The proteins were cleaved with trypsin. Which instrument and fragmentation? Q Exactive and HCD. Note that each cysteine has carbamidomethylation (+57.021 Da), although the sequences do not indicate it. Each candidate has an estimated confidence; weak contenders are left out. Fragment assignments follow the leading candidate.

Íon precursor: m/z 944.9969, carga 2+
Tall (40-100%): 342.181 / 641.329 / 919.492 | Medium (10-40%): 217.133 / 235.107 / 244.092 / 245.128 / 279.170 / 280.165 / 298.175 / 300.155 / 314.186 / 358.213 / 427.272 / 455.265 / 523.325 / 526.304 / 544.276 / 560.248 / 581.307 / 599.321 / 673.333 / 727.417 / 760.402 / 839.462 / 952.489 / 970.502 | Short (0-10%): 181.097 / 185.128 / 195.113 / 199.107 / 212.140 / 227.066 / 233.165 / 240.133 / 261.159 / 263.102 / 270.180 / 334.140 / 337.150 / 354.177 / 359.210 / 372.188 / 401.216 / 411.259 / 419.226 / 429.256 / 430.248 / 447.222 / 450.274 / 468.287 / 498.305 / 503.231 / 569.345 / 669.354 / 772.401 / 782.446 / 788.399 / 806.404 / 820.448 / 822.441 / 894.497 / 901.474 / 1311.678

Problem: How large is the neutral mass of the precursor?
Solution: Neutral mass = 2 × (m/z − 1.00728) = 1887.979 Da.

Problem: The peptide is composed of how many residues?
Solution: Its length is 17 residues.

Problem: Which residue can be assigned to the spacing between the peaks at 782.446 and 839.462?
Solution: Gap of 57.016 observed, consistent with residue mass 57.021 for glycine (G).

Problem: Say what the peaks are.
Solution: 279.17 is y2 +FL, 822.44 is y7, 919.49 is y8 +P, 244.09 is b2 +DQ, 372.19 is b3 +K, 669.35 is b6 +PTV, 782.45 is b7 +L, 839.46 is b8 +G, 970.50 is b9 +M, 1311.68 is b12 +PPF, 261.16 is y2-H2O, 447.22 is y4-H2O, 901.47 is y8-H2O, 227.07 is b2-NH3, 354.18 is b3-H2O, 952.49 is b9-H2O, 270.18 is int VLG, 280.17 is int PTV-H2O, 298.18 is int PTV, 300.16 is int LAD, 334.14 is int ADF, 342.18 is int PPF, 358.21 is int PFL, 411.26 is int PTVL, 455.27 is int PPFL, 526.30 is int PPFLA, 544.28 is int PFLAD, 599.32 is int PTVLGM, 641.33 is int PPFLAD

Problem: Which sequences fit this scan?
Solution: DQKPTVLGMPPFLADFL
ID confidence: 0.99

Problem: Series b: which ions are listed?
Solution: b2, b3, b6, b7, b8, b9 and b12.